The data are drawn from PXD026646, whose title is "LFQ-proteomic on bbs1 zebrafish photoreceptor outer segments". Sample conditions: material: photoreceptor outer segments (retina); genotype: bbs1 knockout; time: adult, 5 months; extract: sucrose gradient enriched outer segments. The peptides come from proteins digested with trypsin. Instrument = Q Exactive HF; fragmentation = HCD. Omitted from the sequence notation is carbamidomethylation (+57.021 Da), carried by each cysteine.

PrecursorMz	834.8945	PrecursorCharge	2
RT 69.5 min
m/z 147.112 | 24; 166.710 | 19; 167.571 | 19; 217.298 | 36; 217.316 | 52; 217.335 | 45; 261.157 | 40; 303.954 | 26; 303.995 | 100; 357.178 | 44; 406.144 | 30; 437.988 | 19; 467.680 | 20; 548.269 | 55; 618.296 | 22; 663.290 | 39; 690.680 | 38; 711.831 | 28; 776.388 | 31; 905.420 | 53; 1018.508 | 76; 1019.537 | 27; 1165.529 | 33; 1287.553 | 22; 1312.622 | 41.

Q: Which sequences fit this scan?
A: IDQFM[Oxidation]LELDGTENK
Certainty: high, 99%
Other candidates: none close

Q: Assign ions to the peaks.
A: 147.112 y1, 261.157 y2, 357.178 b3, 548.269 y5, 663.290 y6, 711.831 y12-H2O²⁺, 776.388 y7, 905.420 y8, 1018.508 y9, 1165.529 y10, 1312.622 y11

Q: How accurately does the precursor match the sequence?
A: The m/z should be 834.8929 in theory, so the error is +1.9 ppm.

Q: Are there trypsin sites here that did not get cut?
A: There are none.

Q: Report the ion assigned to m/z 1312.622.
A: The peak at m/z 1312.622 belongs to y11, i.e. the last 11 residues (FMLELDGTENK), charge 1+.